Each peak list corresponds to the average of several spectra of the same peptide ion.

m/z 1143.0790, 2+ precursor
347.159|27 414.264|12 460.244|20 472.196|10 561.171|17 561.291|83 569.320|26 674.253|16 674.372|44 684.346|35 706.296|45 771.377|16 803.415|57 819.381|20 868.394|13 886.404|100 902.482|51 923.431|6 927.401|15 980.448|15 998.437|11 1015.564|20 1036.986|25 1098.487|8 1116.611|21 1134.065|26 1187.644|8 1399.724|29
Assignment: VIIDQDSDPDATIVEITLGDR (firm, 99%)
Modifications: none
Calculated monoisotopic mass: 2284.1434 Da
Matched intensity: 82%
Bonds covered: 15 of 20
Residues the ladder does not order: V1-I2, D4-Q5, P9-D10, G19-R21
Fragment assignments:
347.159|27(y3+) 414.264|12(?) 460.244|20(y4+) 472.196|10(int. IDQD) 561.171|17(?) 561.291|83(y5+) 569.320|26(b5+) 674.253|16(?) 674.372|44(y6+) 684.346|35(b6+) 706.296|45(?) 771.377|16(b7+) 803.415|57(y7+) 819.381|20(?) 868.394|13(b8-H2O+) 886.404|100(b8+) 902.482|51(y8+) 923.431|6(?) 927.401|15(?) 980.448|15(y18++) 998.437|11(?) 1015.564|20(y9+) 1036.986|25(y19++) 1098.487|8(b10+) 1116.611|21(y10+) 1134.065|26(precursor-H2O++) 1187.644|8(y11+) 1399.724|29(y13+)

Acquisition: The material is from Zea mays. Spectra were acquired by CID fragmentation.